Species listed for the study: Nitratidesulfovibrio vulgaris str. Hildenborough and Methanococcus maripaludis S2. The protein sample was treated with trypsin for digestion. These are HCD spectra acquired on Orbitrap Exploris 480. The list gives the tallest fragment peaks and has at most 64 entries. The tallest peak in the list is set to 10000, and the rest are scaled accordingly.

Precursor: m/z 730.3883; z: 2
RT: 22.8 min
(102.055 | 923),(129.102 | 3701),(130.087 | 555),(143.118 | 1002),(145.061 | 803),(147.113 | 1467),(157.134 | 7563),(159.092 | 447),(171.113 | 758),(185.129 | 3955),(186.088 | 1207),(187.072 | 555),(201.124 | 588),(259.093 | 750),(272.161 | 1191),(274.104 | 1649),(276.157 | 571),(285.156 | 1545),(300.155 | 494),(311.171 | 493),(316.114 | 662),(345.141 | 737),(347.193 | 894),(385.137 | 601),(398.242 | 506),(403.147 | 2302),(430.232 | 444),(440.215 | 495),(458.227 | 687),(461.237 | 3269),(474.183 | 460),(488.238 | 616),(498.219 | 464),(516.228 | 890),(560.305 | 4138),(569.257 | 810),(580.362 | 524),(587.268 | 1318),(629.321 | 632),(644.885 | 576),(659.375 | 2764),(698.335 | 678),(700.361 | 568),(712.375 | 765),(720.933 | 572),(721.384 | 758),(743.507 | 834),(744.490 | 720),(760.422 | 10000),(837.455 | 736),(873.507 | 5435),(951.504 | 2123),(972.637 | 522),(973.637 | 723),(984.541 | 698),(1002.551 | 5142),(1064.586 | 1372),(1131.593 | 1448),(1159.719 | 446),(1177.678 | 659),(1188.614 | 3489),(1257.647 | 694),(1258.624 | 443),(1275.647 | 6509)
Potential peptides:
1) ALSGEEITVVNAEK (prob. 0.99)
Monoisotopic mass: 1458.7566 Da; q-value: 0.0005; From protein: Large ribosomal subunit protein uL13 (rpl13, Q6LXM6); Measured neutral mass: 1458.762 Da; Residues the ladder does not order: A1-L2
Peak assignments: immonium E 102.055; y1-H2O 129.102; y1-NH3 130.087; int. SG 145.061; y1 147.113; a2 157.134; b2 185.129; int. NA 186.088; int. GE 187.072; int. LS 201.124; int. EE 259.093; b3 272.161; int. SGE 274.104; y2 276.157; int. VNA 285.156; b4-H2O 311.171; int. GEE 316.114; y3 347.193; int. SGEE 403.147; a5 430.232; b5-H2O 440.215; b5 458.227; y4 461.237; y5 560.305; b6-H2O 569.257; b6 587.268; y12-H2O++ 629.321; y6 659.375; precursor-H2O++ 721.384; y7 760.422; y8 873.507; y9-H2O 984.541; y9 1002.551; y10 1131.593; y11 1188.614; y12-H2O 1257.647; y12-NH3 1258.624; y12 1275.647